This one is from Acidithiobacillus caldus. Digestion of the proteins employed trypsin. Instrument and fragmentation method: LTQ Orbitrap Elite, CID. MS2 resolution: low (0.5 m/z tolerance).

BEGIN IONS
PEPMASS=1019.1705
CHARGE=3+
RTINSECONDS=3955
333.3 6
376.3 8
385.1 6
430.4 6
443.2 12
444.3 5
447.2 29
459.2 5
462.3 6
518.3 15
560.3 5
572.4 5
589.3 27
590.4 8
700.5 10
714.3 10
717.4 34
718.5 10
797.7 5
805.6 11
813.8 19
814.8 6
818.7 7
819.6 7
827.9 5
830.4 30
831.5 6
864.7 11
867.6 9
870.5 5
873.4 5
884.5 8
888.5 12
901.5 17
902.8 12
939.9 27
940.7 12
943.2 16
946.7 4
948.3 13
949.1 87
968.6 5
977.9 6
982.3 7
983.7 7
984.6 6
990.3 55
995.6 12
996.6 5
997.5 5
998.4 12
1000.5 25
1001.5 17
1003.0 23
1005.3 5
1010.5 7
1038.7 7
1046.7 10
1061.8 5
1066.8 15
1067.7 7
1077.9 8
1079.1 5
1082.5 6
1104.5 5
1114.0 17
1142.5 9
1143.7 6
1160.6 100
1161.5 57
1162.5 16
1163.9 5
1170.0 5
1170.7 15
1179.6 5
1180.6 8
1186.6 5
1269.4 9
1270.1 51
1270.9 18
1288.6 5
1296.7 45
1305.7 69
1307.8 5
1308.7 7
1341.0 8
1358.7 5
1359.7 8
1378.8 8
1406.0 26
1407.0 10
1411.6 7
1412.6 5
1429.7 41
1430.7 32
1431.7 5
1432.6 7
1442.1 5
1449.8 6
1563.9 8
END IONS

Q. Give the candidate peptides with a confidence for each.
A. {"VLYAPGDDDDVPTAPDVESVVALQAANSAR": "high, 99%"}

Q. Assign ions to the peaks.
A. 1160.6 -> b11; 1161.5 -> b11 isotope; 1270.1 -> b25++; 1429.7 -> b14; 717.4 -> y7; 1430.7 -> b14 isotope; 830.4 -> y8; 447.2 -> y4 or b4; 589.3 -> y6; 1406.0 -> b28++; 1000.5 -> y10; 813.8 -> y16++; 901.5 -> y9; 1114.0 -> b22++; 1001.5 -> y10 isotope; 1170.7 -> y23++; 518.3 -> y5; 948.3 -> y19++; 998.4 -> y20++; 718.5 -> y7 isotope; 1046.7 -> y21-H2O++; 1142.5 -> b11-H2O; 884.5 -> y9-NH3; 376.3 -> b3; 590.4 -> y6 isotope; 1411.6 -> b14-H2O; 333.3 -> y3; 1143.7 -> b11-H2O isotope; 1186.6 -> y12; 1358.7 -> b13; 1412.6 -> b14-H2O isotope

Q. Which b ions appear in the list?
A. b3, b11, b13, b14, b22, b25 and b28.